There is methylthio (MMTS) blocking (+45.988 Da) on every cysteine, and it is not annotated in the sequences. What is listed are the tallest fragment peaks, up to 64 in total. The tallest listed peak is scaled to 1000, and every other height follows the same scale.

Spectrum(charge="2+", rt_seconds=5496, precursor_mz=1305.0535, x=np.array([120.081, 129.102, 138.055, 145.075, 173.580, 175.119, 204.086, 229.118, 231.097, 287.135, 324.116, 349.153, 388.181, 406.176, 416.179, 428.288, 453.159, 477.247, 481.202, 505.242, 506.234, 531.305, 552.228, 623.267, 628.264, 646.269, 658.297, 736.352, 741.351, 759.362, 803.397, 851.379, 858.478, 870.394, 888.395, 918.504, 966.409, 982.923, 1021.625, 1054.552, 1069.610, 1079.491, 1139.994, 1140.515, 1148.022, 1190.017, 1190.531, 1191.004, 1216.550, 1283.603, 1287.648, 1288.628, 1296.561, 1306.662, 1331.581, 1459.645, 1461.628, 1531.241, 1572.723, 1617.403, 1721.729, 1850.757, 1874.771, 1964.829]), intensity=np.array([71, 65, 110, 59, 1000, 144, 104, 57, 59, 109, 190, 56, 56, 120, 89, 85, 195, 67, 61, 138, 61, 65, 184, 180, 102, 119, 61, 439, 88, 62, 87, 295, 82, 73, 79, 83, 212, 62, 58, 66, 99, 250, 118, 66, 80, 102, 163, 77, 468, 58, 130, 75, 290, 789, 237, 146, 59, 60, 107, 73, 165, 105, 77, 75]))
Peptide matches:
1) TETGQELECLQDHLDDLAVECR (prob. 99%)
Formula: C104H169N29O41S4
Theoretical neutral mass: 2608.0914 Da
Precursor error: +0.4 ppm
Backbone bonds with an ion: 17 of 21
Taxon: Mus musculus
Precursor neutral mass: 2608.092 Da
Order not fixed by the main ion series: T1-E2, T3-E6
Identified fragments:
y1+: 175.119
internal LD: 229.118
b2+: 231.097
internal TGQ: 287.135
y2+: 324.116
internal ETGQ: 416.179
y3+: 453.159
y4+: 552.228
y5+: 623.267
b6-H2O+: 628.264
b6+: 646.269
y6+: 736.352
b7-H2O+: 741.351
b7+: 759.362
y7+: 851.379
b8-H2O+: 870.394
b8+: 888.395
y8+: 966.409
y9+: 1079.491
y20++: 1190.017
y10+: 1216.550
precursor-NH3++: 1296.561
y11+: 1331.581
y12+: 1459.645
y13+: 1572.723
y14+: 1721.729
y15+: 1850.757

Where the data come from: organism=Mus musculus. Conditions of this sample: material: lacrimal gland; strain: BALB/c; health: healthy control; time: 38 weeks of age; extract: urea lysate, S-Trap tryptic digest. Enzyme: trypsin. Which instrument and fragmentation? Orbitrap Fusion ETD and HCD.